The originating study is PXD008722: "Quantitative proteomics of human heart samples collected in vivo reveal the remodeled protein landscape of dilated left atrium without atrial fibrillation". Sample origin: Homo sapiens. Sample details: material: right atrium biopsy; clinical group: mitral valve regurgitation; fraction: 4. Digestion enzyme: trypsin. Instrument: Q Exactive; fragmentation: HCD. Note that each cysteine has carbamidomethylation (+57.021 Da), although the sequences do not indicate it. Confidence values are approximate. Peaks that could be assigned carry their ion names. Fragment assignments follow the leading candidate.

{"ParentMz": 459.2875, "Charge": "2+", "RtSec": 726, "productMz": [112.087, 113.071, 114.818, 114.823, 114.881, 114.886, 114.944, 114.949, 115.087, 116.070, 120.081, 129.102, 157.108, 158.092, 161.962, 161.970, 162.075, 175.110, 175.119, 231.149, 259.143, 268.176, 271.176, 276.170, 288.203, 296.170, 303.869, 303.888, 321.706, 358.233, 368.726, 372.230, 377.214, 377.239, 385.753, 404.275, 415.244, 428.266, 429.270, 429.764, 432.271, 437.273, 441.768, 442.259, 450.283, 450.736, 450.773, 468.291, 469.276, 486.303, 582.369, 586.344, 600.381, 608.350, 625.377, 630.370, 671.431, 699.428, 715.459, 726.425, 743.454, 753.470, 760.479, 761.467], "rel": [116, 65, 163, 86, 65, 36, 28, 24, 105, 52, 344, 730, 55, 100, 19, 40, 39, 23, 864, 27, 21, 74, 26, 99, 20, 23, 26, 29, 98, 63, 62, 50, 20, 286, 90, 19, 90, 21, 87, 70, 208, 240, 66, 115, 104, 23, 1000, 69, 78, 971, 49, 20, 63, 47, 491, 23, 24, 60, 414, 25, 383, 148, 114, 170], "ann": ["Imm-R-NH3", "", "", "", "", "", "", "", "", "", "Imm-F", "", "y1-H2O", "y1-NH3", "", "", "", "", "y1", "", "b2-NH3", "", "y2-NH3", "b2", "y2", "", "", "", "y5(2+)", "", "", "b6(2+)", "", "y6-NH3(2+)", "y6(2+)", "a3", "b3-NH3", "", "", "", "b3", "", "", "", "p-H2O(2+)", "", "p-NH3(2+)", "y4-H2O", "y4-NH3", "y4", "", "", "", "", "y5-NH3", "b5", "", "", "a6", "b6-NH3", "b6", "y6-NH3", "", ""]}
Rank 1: FKRPTLR
Estimated probability: 98%
Lower-ranked matches: none close
Modified residues: none; Theoretical neutral mass: 916.5607 Da; Error: -0.2 ppm; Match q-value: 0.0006